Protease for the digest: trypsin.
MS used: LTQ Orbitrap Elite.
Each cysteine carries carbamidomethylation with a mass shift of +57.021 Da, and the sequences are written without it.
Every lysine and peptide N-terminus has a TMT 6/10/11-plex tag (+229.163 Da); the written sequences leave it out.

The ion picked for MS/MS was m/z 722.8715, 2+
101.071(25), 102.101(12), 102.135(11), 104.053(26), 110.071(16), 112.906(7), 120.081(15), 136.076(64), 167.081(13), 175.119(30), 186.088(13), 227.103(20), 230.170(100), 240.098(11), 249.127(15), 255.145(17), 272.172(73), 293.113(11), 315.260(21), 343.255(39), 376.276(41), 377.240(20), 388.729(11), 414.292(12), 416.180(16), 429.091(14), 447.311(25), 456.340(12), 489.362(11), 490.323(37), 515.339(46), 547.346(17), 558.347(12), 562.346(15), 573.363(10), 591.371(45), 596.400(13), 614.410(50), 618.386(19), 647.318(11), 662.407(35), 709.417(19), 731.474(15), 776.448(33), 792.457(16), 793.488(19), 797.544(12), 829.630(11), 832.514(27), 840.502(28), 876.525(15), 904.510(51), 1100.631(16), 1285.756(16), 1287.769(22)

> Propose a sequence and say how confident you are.
FITANQYEMV
Conf.: 0.99

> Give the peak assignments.
* 249.127 = y2
* 377.240 = b1
* 490.323 = b2
* 591.371 = b3
* 662.407 = b4
* 776.448 = b5
* 904.510 = b6
* 573.363 = b3-18
* 101.071 = immonium Q
* 104.053 = immonium M
* 120.081 = immonium F
* 136.076 = immonium Y
* 230.170 = whole tag

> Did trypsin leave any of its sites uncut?
Zero missed sites.

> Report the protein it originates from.
Tetraspanin (Tspan7, A0A9K3Y7X8), residues 240 to 249.

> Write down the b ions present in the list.
b1, b2, b3, b4, b5 and b6.